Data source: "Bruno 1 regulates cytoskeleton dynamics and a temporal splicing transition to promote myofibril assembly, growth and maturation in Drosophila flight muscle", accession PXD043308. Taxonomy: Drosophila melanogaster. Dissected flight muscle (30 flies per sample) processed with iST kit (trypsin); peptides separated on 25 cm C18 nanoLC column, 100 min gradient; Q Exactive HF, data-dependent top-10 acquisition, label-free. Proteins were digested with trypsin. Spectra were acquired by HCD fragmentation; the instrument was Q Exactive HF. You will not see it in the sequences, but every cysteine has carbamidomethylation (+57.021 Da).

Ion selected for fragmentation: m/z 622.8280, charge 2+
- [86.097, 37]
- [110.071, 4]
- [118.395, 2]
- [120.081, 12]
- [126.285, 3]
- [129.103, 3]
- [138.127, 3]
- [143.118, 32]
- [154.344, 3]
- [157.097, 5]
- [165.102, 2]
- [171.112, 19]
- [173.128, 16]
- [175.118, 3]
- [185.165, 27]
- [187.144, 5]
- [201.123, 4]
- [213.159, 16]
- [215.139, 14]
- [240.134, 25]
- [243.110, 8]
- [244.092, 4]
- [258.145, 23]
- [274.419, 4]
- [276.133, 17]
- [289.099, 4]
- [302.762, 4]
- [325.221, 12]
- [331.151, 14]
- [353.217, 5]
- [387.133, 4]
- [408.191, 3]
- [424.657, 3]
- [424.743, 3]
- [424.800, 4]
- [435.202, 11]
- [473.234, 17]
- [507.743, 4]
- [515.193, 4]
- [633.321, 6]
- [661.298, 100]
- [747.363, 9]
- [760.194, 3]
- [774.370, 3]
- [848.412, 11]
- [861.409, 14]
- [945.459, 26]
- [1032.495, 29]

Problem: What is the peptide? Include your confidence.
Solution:
1) VLSPTNSELER [high, 99%]

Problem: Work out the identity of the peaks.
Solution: 175.118 [y1 +R], 633.321 [y5], 747.363 [y6 +N], 848.412 [y7 +T], 945.459 [y8 +P], 473.234 [y8(2+)], 1032.495 [y9 +S], 213.159 [b2 +VL], 507.743 [y9-H2O(2+)], 185.165 [a2], 86.097 [Imm-L/I]

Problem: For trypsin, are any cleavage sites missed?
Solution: None present.